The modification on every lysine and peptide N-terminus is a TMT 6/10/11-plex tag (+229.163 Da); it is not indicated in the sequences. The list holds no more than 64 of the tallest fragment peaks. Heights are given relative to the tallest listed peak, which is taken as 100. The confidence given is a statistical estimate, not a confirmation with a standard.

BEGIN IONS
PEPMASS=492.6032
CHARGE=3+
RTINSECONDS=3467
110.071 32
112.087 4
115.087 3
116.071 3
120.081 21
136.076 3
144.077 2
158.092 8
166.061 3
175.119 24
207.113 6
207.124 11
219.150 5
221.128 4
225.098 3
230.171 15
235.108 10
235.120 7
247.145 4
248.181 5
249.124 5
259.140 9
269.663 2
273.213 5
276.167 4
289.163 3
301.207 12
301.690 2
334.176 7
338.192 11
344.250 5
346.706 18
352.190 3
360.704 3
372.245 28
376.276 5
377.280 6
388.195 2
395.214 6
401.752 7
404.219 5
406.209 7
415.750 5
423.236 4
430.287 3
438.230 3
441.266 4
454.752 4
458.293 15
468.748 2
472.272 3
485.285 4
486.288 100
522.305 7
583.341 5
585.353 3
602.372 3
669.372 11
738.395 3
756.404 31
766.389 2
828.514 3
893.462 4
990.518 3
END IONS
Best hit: AANPHSFVFTR
Reliability: secure
Alternative assignments: none
Mods: only the fixed ones; Elemental formula: C65[13C]4H103N18[15N]O17; Bond coverage: 10 of 10; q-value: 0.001; Precursor neutral mass: 1474.788 Da; Specificity: one end was not made by the enzyme; Order not shown by the fragments: none
Marked peaks: 110.071 [Imm-H] | 112.087 [Imm-R-NH3] | 120.081 [Imm-F] | 158.092 [y1-NH3] | 175.119 [y1] | 207.113 [internal SF-CO] | 207.124 [internal PH-CO] | 219.150 [internal FV-CO] | 221.128 [internal FT-CO] | 225.098 [internal HS] | 230.171 [tag ion] | 235.108 [internal SF] | 235.120 [internal PH] | 247.145 [internal FV] | 249.124 [internal FT] | 259.140 [y2-NH3] | 273.213 [a1] | 276.167 [y2] | 301.207 [b1] | 334.176 [internal SFV] | 344.250 [a2] | 352.190 [b5-NH3^2+] | 360.704 [b5^2+] | 372.245 [b2] | 395.214 [b6-H2O^2+] | 404.219 [b6^2+] | 406.209 [y3-NH3] | 423.236 [y3] | 438.230 [y7-H2O^2+] | 458.293 [a3] | 468.748 [b7-H2O^2+] | 486.288 [b3] | 522.305 [y4] | 583.341 [b4] | 669.372 [y5] | 738.395 [y6-H2O] | 756.404 [y6] | 893.462 [y7] | 990.518 [y8]

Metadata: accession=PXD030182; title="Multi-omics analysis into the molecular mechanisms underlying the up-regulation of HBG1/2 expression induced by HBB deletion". Sample origin: Homo sapiens. Sample conditions: strain: HUDEP2; material: cells; mixed conditions: wild type and HBB knockout. The peptides result from digestion with trypsin. Spectra from LTQ Orbitrap, fragmentation method HCD.